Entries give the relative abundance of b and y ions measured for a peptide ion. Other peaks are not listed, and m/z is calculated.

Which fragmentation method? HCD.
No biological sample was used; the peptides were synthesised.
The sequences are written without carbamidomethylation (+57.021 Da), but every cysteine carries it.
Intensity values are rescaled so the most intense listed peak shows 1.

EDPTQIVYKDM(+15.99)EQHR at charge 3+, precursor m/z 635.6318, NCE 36
175.119 0.82 = y1
245.077 0.27 = b2
312.178 0.22 = y2
440.236 0.51 = y3
480.222 0.49 = y7(2+)
561.753 1.00 = y8(2+)
569.279 0.22 = y4
611.288 0.62 = y9(2+)
667.830 0.45 = y10(2+)
716.314 0.31 = y5
731.859 0.21 = y11(2+)
782.383 0.37 = y12(2+)
830.909 0.10 = y13(2+)
831.341 0.69 = y6
959.436 0.53 = y7
1122.500 0.59 = y8
1221.568 0.26 = y9

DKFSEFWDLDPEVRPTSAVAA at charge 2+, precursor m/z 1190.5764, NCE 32
161.092 0.01 = y2
244.129 0.13 = b2
260.160 0.01 = y3
391.198 0.22 = b3
478.230 0.07 = b4
607.272 0.13 = b5
616.330 0.02 = y7
754.341 0.13 = b6
755.330 0.03 = b12(2+)
772.431 0.08 = y8
871.500 0.15 = y9
940.420 0.07 = b7
1000.542 0.02 = y10
1055.447 0.09 = b8
1061.000 0.02 = b18(2+)
1097.595 1.00 = y11
1110.534 0.03 = b19(2+)
1133.063 0.02 = y20(2+)
1146.053 0.02 = b20(2+)
1168.531 0.04 = b9
1212.622 0.13 = y12
1283.558 0.09 = b10
1325.706 0.08 = y13
1440.733 0.05 = y14

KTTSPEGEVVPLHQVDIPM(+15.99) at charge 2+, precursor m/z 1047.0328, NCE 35
166.053 0.17 = y1
230.150 0.03 = b2
263.106 1.00 = y2
376.190 0.03 = y3
418.230 0.04 = b4
644.325 0.03 = b6
688.364 0.08 = b13(2+)
696.863 0.05 = y12(2+)
752.394 0.09 = b14(2+)
801.928 0.04 = b15(2+)
830.389 0.07 = b8
859.441 0.17 = b16(2+)
929.457 0.12 = b9
1028.526 0.30 = b10
1238.663 0.20 = b12
1375.722 0.07 = b13
1503.780 0.02 = b14
1717.875 0.04 = b16

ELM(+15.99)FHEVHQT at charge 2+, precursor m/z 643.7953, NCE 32
243.134 0.66 = b2
248.124 0.20 = y2
385.183 0.28 = y3
390.169 0.63 = b3
449.214 0.13 = y7(2+)
520.237 0.57 = b8(2+)
584.266 0.70 = b9(2+)
613.294 0.33 = y5
674.297 0.38 = b5
750.353 0.52 = y6
803.339 0.64 = b6
897.421 0.27 = y7
902.408 1.00 = b7
1039.467 0.72 = b8

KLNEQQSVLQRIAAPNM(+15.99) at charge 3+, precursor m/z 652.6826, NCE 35
166.053 1.00 = y1
242.186 0.10 = b2
243.140 0.02 = b4(2+)
280.096 0.32 = y2
356.229 0.04 = b3
371.198 0.02 = b6(2+)
377.149 0.83 = y3
414.714 0.02 = b7(2+)
448.186 0.20 = y4
485.272 0.05 = b4
584.820 0.02 = b10(2+)
613.330 0.08 = b5
662.870 0.36 = b11(2+)
719.412 0.20 = b12(2+)
754.931 0.55 = b13(2+)
788.408 0.02 = y7
790.449 0.73 = b14(2+)
828.421 0.07 = b7
838.976 0.05 = b15(2+)
895.997 0.16 = b16(2+)
927.489 0.08 = b8
1029.551 0.07 = y9
1040.573 0.03 = b9
1168.632 0.03 = b10

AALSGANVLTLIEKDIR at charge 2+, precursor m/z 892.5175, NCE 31
143.081 0.07 = b2
175.119 0.13 = y1
256.166 0.15 = b3
288.203 0.98 = y2
343.198 0.10 = b4
400.219 0.07 = b5
403.230 0.10 = y3
471.256 0.09 = b6
531.325 0.16 = y4
550.837 0.02 = y9(2+)
585.299 0.11 = b7
657.393 0.07 = y11(2+)
660.367 0.31 = y5
684.367 0.26 = b8
692.912 0.08 = y12(2+)
721.422 0.13 = y13(2+)
764.938 0.32 = y14(2+)
773.452 0.29 = y6
797.452 0.06 = b9
821.480 0.22 = y15(2+)
856.999 0.04 = y16(2+)
886.536 0.30 = y7
898.499 0.04 = b10
987.583 0.70 = y8
1100.667 1.00 = y9
1199.736 0.28 = y10
1313.779 0.34 = y11
1384.816 0.10 = y12
1441.837 0.23 = y13
1496.832 0.13 = b15
1528.869 0.14 = y14

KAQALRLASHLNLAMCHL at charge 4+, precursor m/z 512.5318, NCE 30
110.071 0.86 = imm(H)
132.102 0.64 = y1
200.139 0.14 = b2
269.161 0.53 = y2
328.198 0.17 = b3
359.549 0.21 = b10(3+)
397.244 0.07 = b11(3+)
429.191 0.15 = y3
435.258 1.00 = b12(3+)
470.290 0.08 = b9(2+)
472.953 0.29 = b13(3+)
496.632 0.08 = b14(3+)
538.820 0.87 = b10(2+)
560.232 0.39 = y4
616.663 0.26 = y16(3+)
631.269 0.53 = y5
639.342 0.11 = b17(3+)
640.342 0.71 = y17(3+)
652.383 0.20 = b12(2+)
858.396 0.36 = y7
860.461 0.11 = y15(2+)

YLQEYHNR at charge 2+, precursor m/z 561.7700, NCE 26
175.119 0.08 = y1
277.155 0.36 = b2
289.162 0.17 = y2
295.146 0.01 = y4(2+)
405.213 0.17 = b3
423.696 0.76 = y6(2+)
426.221 0.26 = y3
480.238 0.56 = y7(2+)
534.256 0.11 = b4
589.284 0.40 = y4
697.319 0.04 = b5
718.327 0.60 = y5
834.378 0.07 = b6
846.385 1.00 = y6
948.421 0.06 = b7
959.469 0.06 = y7

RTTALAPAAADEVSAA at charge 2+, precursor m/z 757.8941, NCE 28
161.092 0.13 = y2
248.124 0.25 = y3
427.248 0.30 = b9(2+)
462.767 0.24 = b10(2+)
520.280 0.39 = b11(2+)
584.801 0.50 = b12(2+)
614.362 1.00 = b6
634.336 0.20 = b13(2+)
677.852 0.28 = b14(2+)
713.370 0.15 = b15(2+)
782.452 0.21 = b8
853.489 0.32 = b9
901.426 0.19 = y10
924.526 0.30 = b10
1039.553 0.24 = b11
1168.596 0.55 = b12
1267.664 0.27 = b13